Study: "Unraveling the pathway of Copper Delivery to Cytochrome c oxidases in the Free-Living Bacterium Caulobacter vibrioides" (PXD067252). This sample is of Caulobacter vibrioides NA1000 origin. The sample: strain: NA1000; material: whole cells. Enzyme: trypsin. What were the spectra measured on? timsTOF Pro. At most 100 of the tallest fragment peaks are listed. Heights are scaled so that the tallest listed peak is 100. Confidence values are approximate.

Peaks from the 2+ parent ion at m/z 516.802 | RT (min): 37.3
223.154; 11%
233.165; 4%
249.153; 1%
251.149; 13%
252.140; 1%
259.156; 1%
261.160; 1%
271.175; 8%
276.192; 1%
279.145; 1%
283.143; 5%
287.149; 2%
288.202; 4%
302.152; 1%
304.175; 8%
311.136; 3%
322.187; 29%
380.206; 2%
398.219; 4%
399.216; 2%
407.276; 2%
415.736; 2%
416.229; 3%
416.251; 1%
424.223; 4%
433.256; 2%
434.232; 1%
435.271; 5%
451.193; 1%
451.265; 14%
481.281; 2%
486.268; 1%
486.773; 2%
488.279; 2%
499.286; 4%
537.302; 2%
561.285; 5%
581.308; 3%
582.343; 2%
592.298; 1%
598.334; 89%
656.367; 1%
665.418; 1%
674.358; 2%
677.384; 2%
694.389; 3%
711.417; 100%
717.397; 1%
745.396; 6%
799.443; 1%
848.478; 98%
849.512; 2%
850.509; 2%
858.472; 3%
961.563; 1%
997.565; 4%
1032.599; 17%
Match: ALHLFYLR, probability 99%
Elemental formula: C51H77N13O10; Intensity explained: 90%; From protein: Poly(3-hydroxyalkanoate) polymerase (CCNA_01444, A0A0H3C9D4); Residues: 518-525; Protein's organism: Caulobacter vibrioides; Residues the ladder does not order: L7-R8
Ion assignments: 223.154 [int. LH-CO], 233.165 [int. LF-CO], 251.149 [int. LH], 261.160 [int. LF], 271.175 [y2-NH3], 283.143 [int. FY-CO], 288.202 [y2], 304.175 [b3-H2O], 311.136 [int. FY], 322.187 [b3], 398.219 [int. HLF], 407.276 [a4], 416.229 [y6-NH3++], 424.223 [int. LFY], 433.256 [y3-H2O], 434.232 [y3-NH3], 435.271 [b4], 451.265 [y3], 481.281 [y7++], 537.302 [int. LFYL], 561.285 [int. HLFY], 581.308 [y4-NH3], 582.343 [b5], 598.334 [y4], 694.389 [y5-NH3], 711.417 [y5], 745.396 [b6], 848.478 [y6], 961.563 [y7], 1032.599 [precursor]